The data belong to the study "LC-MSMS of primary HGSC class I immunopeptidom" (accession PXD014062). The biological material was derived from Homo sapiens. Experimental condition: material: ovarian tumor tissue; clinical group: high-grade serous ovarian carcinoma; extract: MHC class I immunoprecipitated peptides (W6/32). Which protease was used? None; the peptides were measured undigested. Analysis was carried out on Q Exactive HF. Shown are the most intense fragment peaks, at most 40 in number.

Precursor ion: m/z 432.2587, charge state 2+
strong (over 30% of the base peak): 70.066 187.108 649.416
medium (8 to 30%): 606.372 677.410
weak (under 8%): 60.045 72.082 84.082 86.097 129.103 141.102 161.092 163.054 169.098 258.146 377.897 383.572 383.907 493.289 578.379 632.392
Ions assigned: 187.11 y2 +PA; 258.15 y3 +A; 493.29 b5; 606.37 b6 +L; 677.41 b7 +A; 169.10 y2-H2O; 578.38 a6; 649.42 a7; 70.07 immonium P; 86.10 immonium L/I
Call: RPAPALAPA
Probability: 90%
PTMs: none
Theoretical neutral mass: 862.5025 Da
Bond coverage: 3 of 8
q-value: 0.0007
Source protein: Calsyntenin-1 (CLSTN1, O94985)
Species: Homo sapiens
Precursor neutral mass: 862.503 Da